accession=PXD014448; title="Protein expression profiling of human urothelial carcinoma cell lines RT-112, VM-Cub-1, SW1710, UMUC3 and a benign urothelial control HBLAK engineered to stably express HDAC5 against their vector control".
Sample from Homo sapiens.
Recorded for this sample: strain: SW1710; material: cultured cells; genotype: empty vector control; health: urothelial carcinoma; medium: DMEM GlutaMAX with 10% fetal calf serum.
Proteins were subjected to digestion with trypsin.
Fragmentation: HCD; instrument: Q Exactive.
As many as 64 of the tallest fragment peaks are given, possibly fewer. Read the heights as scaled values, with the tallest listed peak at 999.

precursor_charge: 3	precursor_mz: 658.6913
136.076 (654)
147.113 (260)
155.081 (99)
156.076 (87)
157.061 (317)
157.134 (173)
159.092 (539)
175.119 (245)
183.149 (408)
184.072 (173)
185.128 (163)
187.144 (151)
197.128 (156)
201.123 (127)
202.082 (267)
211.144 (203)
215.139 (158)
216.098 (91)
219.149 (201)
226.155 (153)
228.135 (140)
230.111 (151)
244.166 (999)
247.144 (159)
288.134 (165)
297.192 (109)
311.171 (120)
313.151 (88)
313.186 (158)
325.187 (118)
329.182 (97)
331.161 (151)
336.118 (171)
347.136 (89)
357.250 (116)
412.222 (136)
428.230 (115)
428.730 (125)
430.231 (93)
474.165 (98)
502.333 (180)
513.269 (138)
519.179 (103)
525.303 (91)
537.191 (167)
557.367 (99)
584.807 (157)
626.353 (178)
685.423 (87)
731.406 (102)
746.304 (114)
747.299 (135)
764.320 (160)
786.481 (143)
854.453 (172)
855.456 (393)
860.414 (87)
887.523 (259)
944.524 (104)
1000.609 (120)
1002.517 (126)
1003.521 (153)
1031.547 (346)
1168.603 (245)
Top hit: (cam)-GSYGDLGGPIITTQVTIPK [leaning, 70%]
Fragment ions:
136.076 (654) Y immonium
147.113 (260) y1
155.081 (99) ?
156.076 (87) ?
157.061 (317) ?
157.134 (173) ?
159.092 (539) ?
175.119 (245) ?
183.149 (408) ?
184.072 (173) b2-H2O
185.128 (163) ?
187.144 (151) ?
197.128 (156) ?
201.123 (127) ?
202.082 (267) b2
211.144 (203) ?
215.139 (158) ?
216.098 (91) ?
219.149 (201) ?
226.155 (153) y2-H2O
228.135 (140) LGG internal
230.111 (151) ?
244.166 (999) y2
247.144 (159) ?
288.134 (165) ?
297.192 (109) ?
311.171 (120) TQV-H2O internal
313.151 (88) TTQ-H2O internal
313.186 (158) ?
325.187 (118) LGGP internal
329.182 (97) TQV internal
331.161 (151) TTQ internal
336.118 (171) YGD internal
347.136 (89) b3-H2O
357.250 (116) y3
412.222 (136) ?
428.230 (115) ?
428.730 (125) ?
430.231 (93) TTQV internal
474.165 (98) ?
502.333 (180) ?
513.269 (138) ?
519.179 (103) b5-H2O
525.303 (91) ?
537.191 (167) b5
557.367 (99) y5
584.807 (157) ?
626.353 (178) ?
685.423 (87) y6
731.406 (102) ?
746.304 (114) b8-H2O
747.299 (135) ?
764.320 (160) b8
786.481 (143) ?
854.453 (172) ?
855.456 (393) ?
860.414 (87) ?
887.523 (259) y8
944.524 (104) ?
1000.609 (120) y9
1002.517 (126) ?
1003.521 (153) ?
1031.547 (346) ?
1168.603 (245) ?